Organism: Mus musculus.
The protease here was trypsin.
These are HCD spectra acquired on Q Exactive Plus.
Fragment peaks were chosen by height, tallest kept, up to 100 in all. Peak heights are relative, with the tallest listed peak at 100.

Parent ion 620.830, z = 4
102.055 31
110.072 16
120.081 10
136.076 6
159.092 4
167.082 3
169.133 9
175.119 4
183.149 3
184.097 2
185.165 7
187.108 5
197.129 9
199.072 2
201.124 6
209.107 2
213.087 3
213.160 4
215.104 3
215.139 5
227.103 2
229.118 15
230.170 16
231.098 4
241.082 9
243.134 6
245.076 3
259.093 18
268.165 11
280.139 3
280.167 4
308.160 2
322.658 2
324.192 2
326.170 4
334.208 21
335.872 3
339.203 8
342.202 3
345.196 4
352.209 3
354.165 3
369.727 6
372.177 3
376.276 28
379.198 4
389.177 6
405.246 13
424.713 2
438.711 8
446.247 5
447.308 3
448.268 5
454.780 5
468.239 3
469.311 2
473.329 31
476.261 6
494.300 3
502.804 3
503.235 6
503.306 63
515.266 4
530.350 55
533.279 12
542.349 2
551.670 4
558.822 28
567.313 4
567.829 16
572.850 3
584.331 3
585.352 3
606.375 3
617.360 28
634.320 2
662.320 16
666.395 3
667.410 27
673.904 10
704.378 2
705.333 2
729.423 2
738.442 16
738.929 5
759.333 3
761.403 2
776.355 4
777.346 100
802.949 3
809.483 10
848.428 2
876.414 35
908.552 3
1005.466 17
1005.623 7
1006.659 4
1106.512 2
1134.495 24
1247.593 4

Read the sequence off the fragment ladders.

Precursor: m/z 620.830; charge: 4+; neutral mass: 2479.291 Da.

Take water plus a proton (19.018) as the start and read the y series from the C-terminus:
y1 376.276: +357.258 = K(+229.16)
y2 473.329: +97.053 = P
y3 530.350: +57.021 = G
y4 667.410: +137.060 = H
y5 738.442: +71.032 = A
y6 809.483: +71.041 = A
y7 908.552: +99.069 = V
Beyond the last y ion, up to the whole peptide (MH+): 1571.75 = an unresolved gap

From the N-terminus, the b series, with one proton (1.007) as its origin:
b1 345.196: +344.189 = D with the terminal +229.16
b2 446.247: +101.051 = T
b3 533.279: +87.032 = S
b4 662.320: +129.041 = E
b5 777.346: +115.026 = D
b6 876.414: +99.068 = V
b7 1005.466: +129.052 = E
b8 1134.495: +129.029 = E
b9 1247.593: +113.098 = L/I

The complement of y 908.552 lies 325.16 from b 1247.593: an unresolved gap

Combined: (tmt)-DTSEDVEEL{325.16}VAAHGPK(tmt). These steps give only the mass of each gap. Read L as L or I.

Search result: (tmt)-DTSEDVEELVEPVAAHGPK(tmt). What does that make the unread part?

- VEP: calculated 325.164, observed 325.16
The peptide's calculated mass is 2479.285 Da.

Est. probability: 0.99
Fragment matches:
mz,ion
376.276,y1 +K(tmt)
473.329,y2 +P
530.350,y3 +G
667.410,y4 +H
334.208,y4++
738.442,y5 +A
369.727,y5++
809.483,y6 +A
405.246,y6++
908.552,y7 +V
454.780,y7++
503.306,y8++ +P
335.872,y8+++
567.829,y9++ +E
617.360,y10++ +V
673.904,y11++ +L
802.949,y13++ +EE
345.196,b1 +(tmt)-D
446.247,b2 +T
533.279,b3 +S
662.320,b4 +E
777.346,b5 +D
876.414,b6 +V
1005.466,b7 +E
1134.495,b8 +E
1247.593,b9 +L
558.822,y9-H2O++
729.423,y12-H2O++
515.266,b3-H2O
759.333,b5-H2O
634.320,a4
1106.512,a8
169.133,internal-PV-CO
185.165,internal-LV-CO
187.108,internal-DV-CO
197.129,internal-PV
201.124,internal-VE-CO
213.160,internal-LV
215.104,internal-DV
215.139,internal-EL-CO
227.103,internal-EP
229.118,internal-VE
231.098,internal-EE-CO
241.082,internal-EE-H2O
243.134,internal-EL
245.076,internal-ED
259.093,internal-EE
268.165,internal-PVA
280.139,internal-AAH
308.160,internal-VEP-H2O
324.192,internal-ELV-H2O
326.170,internal-VEP
339.203,internal-PVAA
342.202,internal-ELV
354.165,internal-EEL-H2O
372.177,internal-EEL
476.261,internal-PVAAH
102.055,imm. E
110.072,imm. H
230.170,tag ion